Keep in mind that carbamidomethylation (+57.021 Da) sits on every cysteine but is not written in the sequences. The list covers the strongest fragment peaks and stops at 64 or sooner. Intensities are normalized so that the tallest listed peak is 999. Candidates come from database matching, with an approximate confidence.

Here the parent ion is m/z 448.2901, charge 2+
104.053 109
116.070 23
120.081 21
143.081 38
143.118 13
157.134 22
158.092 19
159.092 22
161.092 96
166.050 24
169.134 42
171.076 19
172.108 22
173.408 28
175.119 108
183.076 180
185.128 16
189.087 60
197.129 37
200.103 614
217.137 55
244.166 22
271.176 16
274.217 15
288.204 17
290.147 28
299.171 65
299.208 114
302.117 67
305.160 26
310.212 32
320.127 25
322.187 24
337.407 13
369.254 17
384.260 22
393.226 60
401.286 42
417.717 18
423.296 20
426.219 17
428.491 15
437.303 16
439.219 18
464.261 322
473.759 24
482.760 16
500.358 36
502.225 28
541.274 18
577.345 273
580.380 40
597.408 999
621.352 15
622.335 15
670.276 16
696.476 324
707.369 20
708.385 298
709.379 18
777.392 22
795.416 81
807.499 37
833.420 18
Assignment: AQVPVLLR (confident, 99%)
Modified residues: none
Explained intensity: 56%
Bond coverage: 6 of 7
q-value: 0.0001
Protein's organism: Ferrimicrobium acidiphilum
Order taken from the database: A1-Q2
Assignments:
158.092 → y1-NH3
169.134 → internal-VP-CO
172.108 → a2
175.119 → y1
183.076 → b2-NH3
197.129 → internal-VP
200.103 → b2
271.176 → a3
288.204 → y2
299.171 → b3
299.208 → y5²⁺
310.212 → internal-PVL
384.260 → y3-NH3
401.286 → y3
423.296 → internal-PVLL
500.358 → y4
580.380 → y5-NH3
597.408 → y5
696.476 → y6
Looks chimeric with: TSMIAAFR [z=2] - b2 189.087, b3 320.127, y2 322.187, y3 393.226, y4 464.261, y5 577.345, y6 708.385, y7 795.416

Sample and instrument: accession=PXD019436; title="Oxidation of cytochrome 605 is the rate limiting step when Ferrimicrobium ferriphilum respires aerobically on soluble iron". The sample was taken from Ferrimicrobium acidiphilum DSM 19497. Sample details: strain: DSM 19497; material: cells. Cleavage enzyme: trypsin. Acquisition: HCD on Orbitrap Fusion.